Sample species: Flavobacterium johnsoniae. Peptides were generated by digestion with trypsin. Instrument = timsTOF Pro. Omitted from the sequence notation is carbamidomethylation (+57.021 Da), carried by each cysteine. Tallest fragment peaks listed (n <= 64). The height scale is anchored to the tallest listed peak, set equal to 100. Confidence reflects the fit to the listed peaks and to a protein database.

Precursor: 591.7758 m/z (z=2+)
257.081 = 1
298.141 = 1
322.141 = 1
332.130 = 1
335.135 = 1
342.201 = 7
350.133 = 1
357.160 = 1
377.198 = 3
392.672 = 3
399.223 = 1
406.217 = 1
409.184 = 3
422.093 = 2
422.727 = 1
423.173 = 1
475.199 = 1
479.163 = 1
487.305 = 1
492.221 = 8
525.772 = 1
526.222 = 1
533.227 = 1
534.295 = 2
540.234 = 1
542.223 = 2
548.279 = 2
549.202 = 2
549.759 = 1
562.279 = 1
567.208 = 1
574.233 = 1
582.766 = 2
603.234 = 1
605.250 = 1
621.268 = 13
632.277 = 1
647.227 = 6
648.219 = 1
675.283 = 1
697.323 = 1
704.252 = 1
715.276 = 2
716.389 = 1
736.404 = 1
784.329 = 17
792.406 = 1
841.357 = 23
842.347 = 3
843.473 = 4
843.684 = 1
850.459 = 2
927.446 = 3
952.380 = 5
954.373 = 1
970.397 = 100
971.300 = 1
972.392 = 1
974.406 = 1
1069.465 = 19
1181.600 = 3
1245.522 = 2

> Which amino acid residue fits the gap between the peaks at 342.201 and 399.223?
Between the peaks lies a gap of 57.022, matching glycine (G), for which the residue mass is 57.021.

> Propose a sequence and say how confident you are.
IVEGYEDAMR [near certain, 99%]

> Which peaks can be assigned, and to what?
377.198,y3
492.221,y4
621.268,y5
784.329,y6
392.672,y6^2
841.357,y7
970.397,y8
1069.465,y9
342.201,b3
399.223,b4
562.279,b5
475.199,y4-17
952.380,y8-18
526.222,y9-18^2
534.295,a5
582.766,p-18^2
350.133,int. EGY

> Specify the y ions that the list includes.
y3, y4, y5, y6, y7, y8 and y9.